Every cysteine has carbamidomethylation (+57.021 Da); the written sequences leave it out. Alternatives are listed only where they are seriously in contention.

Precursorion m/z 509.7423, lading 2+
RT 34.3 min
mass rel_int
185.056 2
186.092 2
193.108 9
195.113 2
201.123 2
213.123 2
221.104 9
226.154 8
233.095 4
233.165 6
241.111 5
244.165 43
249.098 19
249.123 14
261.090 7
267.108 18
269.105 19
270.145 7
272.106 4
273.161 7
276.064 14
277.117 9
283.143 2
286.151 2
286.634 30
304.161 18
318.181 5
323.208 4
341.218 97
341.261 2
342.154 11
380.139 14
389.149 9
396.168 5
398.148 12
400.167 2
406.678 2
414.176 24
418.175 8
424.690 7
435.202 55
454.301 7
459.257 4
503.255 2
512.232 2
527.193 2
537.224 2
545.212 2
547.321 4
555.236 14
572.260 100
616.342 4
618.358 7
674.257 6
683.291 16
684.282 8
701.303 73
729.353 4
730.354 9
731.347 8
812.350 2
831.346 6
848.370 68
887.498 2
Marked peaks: 233.10 int(ME-CO) | 241.11 int(HM-CO) | 249.10 int(EH-H2O) | 249.12 int(FE-CO) | 261.09 int(ME) | 267.11 int(EH) | 269.11 int(HM) | 277.12 int(FE) | 286.15 y2-H2O | 286.63 y4++ | 304.16 y2 | 318.18 b3 | 342.15 y5-H2O++ | 380.14 int(EHM-H2O) | 396.17 int(FEH-H2O) | 398.15 int(EHM) | 414.18 int(FEH) | 418.18 y3-NH3 | 424.69 y6++ | 435.20 y3 | 527.19 int(EHME) | 555.24 y4-NH3 | 572.26 y4 | 683.29 y5-H2O | 684.28 y5-NH3 | 701.30 y5 | 831.35 y6-NH3 | 848.37 y6
Matches:
1) GLFEHMER 99%
Calculated mass: 1017.4702 Da | Precursor mass error: -0.2 ppm | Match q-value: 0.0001 | Protein: Soluble NSF attachment protein, SNAP family protein (LMXM_02_0310, E9AJJ4) | Protein positions: 660-667 | Precursor neutral mass: 1017.470 Da | Residues whose order the peaks leave open: G1-L2, E7-R8

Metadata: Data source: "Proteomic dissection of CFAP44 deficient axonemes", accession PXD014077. Taxon: Leishmania mexicana MHOM/GT/2001/U1103. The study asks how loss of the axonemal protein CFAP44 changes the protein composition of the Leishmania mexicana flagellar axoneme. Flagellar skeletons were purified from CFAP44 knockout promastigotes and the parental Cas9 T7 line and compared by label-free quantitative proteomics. Sample conditions: strain: MHOM/GT/2001/U1103 Cas9 T7; material: flagellar skeletons (axonemes) of promastigotes; genotype: parental (Cas9 T7); extract: detergent- and salt-insoluble flagellar skeleton fraction. Proteolysis was carried out with trypsin. Instrument used: Q Exactive. Fragmentation used: HCD.